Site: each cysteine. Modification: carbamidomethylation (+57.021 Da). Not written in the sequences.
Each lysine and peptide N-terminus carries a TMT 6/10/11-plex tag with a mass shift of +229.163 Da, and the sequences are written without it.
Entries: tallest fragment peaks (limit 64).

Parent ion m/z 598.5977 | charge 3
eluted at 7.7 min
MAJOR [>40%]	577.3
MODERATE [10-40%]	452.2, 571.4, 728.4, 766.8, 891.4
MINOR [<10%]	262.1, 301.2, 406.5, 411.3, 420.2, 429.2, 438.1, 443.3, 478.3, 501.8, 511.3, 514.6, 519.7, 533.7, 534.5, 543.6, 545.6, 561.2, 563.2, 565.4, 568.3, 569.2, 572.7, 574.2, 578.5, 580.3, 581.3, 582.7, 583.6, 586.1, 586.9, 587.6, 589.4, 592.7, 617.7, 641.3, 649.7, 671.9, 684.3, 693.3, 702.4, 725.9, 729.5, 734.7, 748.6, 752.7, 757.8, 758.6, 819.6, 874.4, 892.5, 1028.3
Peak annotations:
- y2, 262.1
- y5, 641.3
- y6, 728.4
- y7, 891.4
- y10²⁺, 586.9
- b6²⁺, 452.2
- b7²⁺, 533.7
- b8²⁺, 577.3
- b10²⁺, 702.4
- b11²⁺, 766.8
- b6-H2O²⁺, 443.3
- b8-H2O²⁺, 568.3
- b11-H2O²⁺, 757.8
- y6 13C, 729.5
- y7 13C, 892.5
Peptide call: M[+15.9949]MNGSHYSYSESR (low) or MM[+15.9949]NGSHYSYSESR (low)
The peaks do not settle the modification site.
Source protein: Parkinson disease protein 7 homolog (Park7, Q99LX0)
Protein's organism: Mus musculus
Neutral mass: 1792.771 Da

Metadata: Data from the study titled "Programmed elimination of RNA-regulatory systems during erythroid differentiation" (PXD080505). The study's record names Homo sapiens and Mus musculus. The sample: material: sorted blood reticulocytes; method: TMT multiplexed, SPS-MS3 with FAIMS; fraction: BPRP fraction 11. Digestion was done with trypsin. Method used for fragmentation: CID. Fragment m/z values are accurate only to about 0.5.